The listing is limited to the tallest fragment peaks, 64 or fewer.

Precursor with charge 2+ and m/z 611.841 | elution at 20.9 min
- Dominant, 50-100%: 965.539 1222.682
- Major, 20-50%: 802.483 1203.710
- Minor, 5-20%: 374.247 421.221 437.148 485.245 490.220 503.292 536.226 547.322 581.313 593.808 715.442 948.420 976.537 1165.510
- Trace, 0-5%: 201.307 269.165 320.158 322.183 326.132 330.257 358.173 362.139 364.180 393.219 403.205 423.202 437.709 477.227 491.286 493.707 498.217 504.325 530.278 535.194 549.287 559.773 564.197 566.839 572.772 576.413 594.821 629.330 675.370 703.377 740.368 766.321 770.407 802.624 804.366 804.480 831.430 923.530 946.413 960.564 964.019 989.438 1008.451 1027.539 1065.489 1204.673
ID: EKYSLVEAKR
Match confidence: confident
PTMs: none
Theoretical neutral mass: 1221.6717 Da
Cleavages seen: 6 of 9
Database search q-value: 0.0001
Taxon: Homo sapiens
Observed mass: 1221.667 Da
Annotated peaks: 374.247: y3, 503.292: y4, 715.442: y6, 802.483: y7, 965.539: y8, 547.322: y9++, 403.205: b3-H2O, 490.220: b4-H2O, 703.377: b6-NH3, 831.430: b7-H2O, 393.219: a3, 1222.682: p

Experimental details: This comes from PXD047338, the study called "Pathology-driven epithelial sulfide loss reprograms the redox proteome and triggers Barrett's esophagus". The specimen is from Homo sapiens. Conditions of this sample: material: esophageal biopsy. Proteolytic enzyme: trypsin. Run on timsTOF Pro 2.